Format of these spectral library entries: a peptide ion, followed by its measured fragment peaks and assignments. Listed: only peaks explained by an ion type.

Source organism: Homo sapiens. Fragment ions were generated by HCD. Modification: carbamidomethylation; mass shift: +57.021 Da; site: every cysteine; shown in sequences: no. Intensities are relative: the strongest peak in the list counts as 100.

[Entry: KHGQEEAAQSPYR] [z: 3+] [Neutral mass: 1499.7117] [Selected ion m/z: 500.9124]
      m/z     Abund annotation
  175.119        20        y1
  186.088         7    int GQ
  200.104         9    int AQ
  218.122        19    y3(2+)
  266.161         8        b2
  316.661        13 y5-H2O(2+)
  355.166        22    b6(2+)
  381.680        13 b7-H2O(2+)
  390.685        36    b7(2+)
  418.208         9    y3-NH3
  426.205        14    b8(2+)
  435.235        57        y3
  490.233        10    b9(2+)
  505.244         9    y4-NH3
  522.268       100        y4
  632.317        12    y5-H2O
  633.300        26    y5-NH3
  650.326        73        y5
  709.326        12        b6
  721.362        38        y6
  762.357         7    b7-H2O
  780.361        24        b7
  792.403        25        y7
  851.402        23        b8
$$$$
Chance of being right: 99%

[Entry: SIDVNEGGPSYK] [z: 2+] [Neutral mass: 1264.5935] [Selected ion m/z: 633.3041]
      m/z     Abund annotation
  129.102        25    y1-H2O
  130.086         6    y1-NH3
  136.076         9     Imm-Y
  147.113        13        y1
  173.128       100        a2
  201.123        27        b2
  310.176         5        y2
  316.150        30        b3
  494.261        10        y4
  551.282         8        y5
  608.303        20        y6
  737.344         8        y7
  834.368         4    y8-NH3
  851.388        22        y8
  950.454         8        y9
 1065.484        28       y10
$$$$
Chance of being right: 99%

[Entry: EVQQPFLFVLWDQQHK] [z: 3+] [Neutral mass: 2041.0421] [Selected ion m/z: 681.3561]
      m/z     Abund annotation
  101.072        48     Imm-Q
  102.056        24        a1
  110.071        16     Imm-H
  120.081       100     Imm-F
  129.103        50    y1-H2O
  130.086        17    y1-NH3
  147.113        22        y1
  159.092        45     Imm-W
  201.124        50        a2
  211.107        22    b2-H2O
  217.134        43 int PF-CO
  233.165        13 int FL-CO
  245.129        46    int PF
  261.159        15    int FL
  284.172        18        y2
  339.166        35    b3-H2O
  505.279        20  int PFLF
  540.288        14        y4
  604.345        12 int PFLFV
  655.310        25        y5
  841.393        47        y6
  954.479        56        y7
 1053.551        30        y8
 1200.614        32        y9
 1313.702        13       y10
$$$$
Chance of being right: 99%